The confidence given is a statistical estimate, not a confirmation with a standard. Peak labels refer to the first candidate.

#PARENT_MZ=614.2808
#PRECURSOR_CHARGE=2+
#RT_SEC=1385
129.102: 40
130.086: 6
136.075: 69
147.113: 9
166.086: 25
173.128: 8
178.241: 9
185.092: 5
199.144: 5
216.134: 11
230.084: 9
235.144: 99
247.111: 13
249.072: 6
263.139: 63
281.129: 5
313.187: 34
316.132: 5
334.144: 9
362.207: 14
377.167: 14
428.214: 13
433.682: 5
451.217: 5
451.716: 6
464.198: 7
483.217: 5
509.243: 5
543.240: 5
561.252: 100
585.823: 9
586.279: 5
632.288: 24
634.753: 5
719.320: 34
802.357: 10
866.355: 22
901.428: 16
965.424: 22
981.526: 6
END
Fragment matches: {"249.07": "y2 +DD", "377.17": "y3 +K", "464.20": "y4 +S", "561.25": "y5 +P", "281.13": "y5(2+)", "632.29": "y6 +A", "719.32": "y7 +S", "866.36": "y8 +M(ox)", "433.68": "y8(2+)", "965.42": "y9 +V", "483.22": "y9(2+)", "263.14": "b2 +YV", "362.21": "b3 +V", "509.24": "b4 +M(ox)", "543.24": "y5-H2O", "802.36": "y8-CH4SO", "901.43": "y9-CH4SO", "451.22": "y9-CH4SO(2+)", "235.14": "a2", "185.09": "internal-PS", "199.14": "internal-VV", "216.13": "internal-SK", "247.11": "internal-VM(ox)", "313.19": "internal-PSK", "316.13": "internal-VM(ox)S-H2O", "334.14": "internal-VM(ox)S", "428.21": "internal-PSKD", "136.08": "Imm-Y", "451.72": "y9-CH4SO(2+)+i"}
Putative IDs:
1) YVVM(ox)SAPSKDD (prob. 99%)
Calculated mass: 1226.5489 Da
Mass error: -1.5 ppm
Backbone bonds with an ion: 8 of 10
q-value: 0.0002
Neutral mass: 1226.547 Da
Specificity: one end was not made by the enzyme

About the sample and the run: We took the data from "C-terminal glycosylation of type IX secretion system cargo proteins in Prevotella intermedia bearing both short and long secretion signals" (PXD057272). This sample is of Prevotella intermedia ATCC 25611 = DSM 20706 origin. The sample: strain: ATCC 25611; medium: brain-heart infusion and tryptic soy broth with hemin, vitamin K and cysteine; time: 24 h growth. Enzyme used for proteolysis: trypsin. The instrument in this experiment was Orbitrap Fusion Lumos.